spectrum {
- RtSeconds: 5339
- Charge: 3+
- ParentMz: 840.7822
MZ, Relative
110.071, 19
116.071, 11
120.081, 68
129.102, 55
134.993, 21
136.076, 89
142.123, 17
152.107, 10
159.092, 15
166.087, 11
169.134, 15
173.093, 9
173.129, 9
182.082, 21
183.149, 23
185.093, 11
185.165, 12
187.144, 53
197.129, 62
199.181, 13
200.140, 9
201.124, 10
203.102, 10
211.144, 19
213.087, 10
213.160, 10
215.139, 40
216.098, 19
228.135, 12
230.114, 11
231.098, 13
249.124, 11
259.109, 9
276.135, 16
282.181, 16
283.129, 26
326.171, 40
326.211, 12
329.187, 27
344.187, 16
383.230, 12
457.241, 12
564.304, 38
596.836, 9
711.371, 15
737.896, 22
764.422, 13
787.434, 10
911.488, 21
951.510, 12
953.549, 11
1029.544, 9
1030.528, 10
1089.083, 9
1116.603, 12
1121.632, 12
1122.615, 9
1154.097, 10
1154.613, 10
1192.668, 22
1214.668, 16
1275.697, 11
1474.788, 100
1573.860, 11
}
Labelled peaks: 182.082 is y1 | 283.129 is y2 | 564.304 is y5 | 711.371 is y6 | 1214.668 is y10 | 1474.788 is y12 | 737.896 is y12²⁺ | 1573.860 is y13 | 787.434 is y13²⁺ | 951.510 is y16²⁺ | 1089.083 is y18²⁺ | 215.139 is b2 | 344.187 is b3 | 197.129 is b2-H2O | 326.171 is b3-H2O | 187.144 is a2 | 173.093 is internal-AT | 183.149 is internal-PL-CO | 185.165 is internal-LV-CO | 200.140 is internal-NL-CO | 203.102 is internal-TE-CO | 211.144 is internal-PL | 213.087 is internal-TE-H2O | 213.160 is internal-LV | 216.098 is internal-TN | 228.135 is internal-NL | 230.114 is internal-QT | 231.098 is internal-TE | 276.135 is internal-FQ | 282.181 is internal-PLA | 383.230 is internal-PLAT | 457.241 is internal-QTNL | 764.422 is internal-PYPRIH | 110.071 is Imm-H | 120.081 is Imm-F | 136.076 is Imm-Y
Possible sequences:
1. LTEFQTNLVPYPRIHFPLATY (prob. 99%)
Modifications: none; Formula: C121H178N28O31; Precursor error: +1.4 ppm; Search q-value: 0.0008; Order not shown by the fragments: L1-T2, F4-Q5, T6-L8, P10-Y11, P12-H15, P17-A19

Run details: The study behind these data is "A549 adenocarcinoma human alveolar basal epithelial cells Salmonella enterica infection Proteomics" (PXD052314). Species in the dataset: Escherichia coli and Homo sapiens. Sample conditions: strain: A549; material: cells. The peptides were analyzed without enzymatic digestion. Precursors were fragmented using HCD; instrument: Orbitrap Exploris 480.